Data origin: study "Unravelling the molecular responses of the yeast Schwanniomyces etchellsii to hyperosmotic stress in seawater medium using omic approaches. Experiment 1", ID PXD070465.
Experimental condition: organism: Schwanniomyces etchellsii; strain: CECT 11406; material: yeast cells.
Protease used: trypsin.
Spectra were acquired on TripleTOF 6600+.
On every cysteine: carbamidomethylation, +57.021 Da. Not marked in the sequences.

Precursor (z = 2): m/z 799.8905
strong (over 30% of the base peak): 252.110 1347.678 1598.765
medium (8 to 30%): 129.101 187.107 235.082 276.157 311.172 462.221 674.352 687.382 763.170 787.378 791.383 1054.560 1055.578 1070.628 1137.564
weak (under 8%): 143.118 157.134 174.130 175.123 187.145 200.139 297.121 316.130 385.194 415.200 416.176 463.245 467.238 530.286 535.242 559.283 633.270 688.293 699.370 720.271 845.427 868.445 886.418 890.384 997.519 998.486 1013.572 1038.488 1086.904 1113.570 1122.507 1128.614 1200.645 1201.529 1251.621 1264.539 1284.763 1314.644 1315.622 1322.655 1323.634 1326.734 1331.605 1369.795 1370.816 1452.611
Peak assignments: 235.082 [b2-NH3]; 252.110 [b2]; 276.157 [y2]; 415.200 [VWE internal]; 535.242 [b4]; 674.352 [y10^2]; 787.378 [PWFQEV internal]; 791.383 [precursor-NH3^2]; 1038.488 [b8]; 1137.564 [b9]; 1323.634 [b10]; 1347.678 [y10]
Best candidate: NHPWFQEVVWEK
Est. probability: 85%
Not ruled out: something unlisted (confidence 15%)
PTMs: none
Elemental formula: C77H103N19O19
Theoretical neutral mass: 1597.7678 Da
Explained intensity: 32%
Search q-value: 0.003
Observed mass: 1597.766 Da
Order not fixed by the main ion series: N1-H2, P3-W4, F5-V8, E11-K12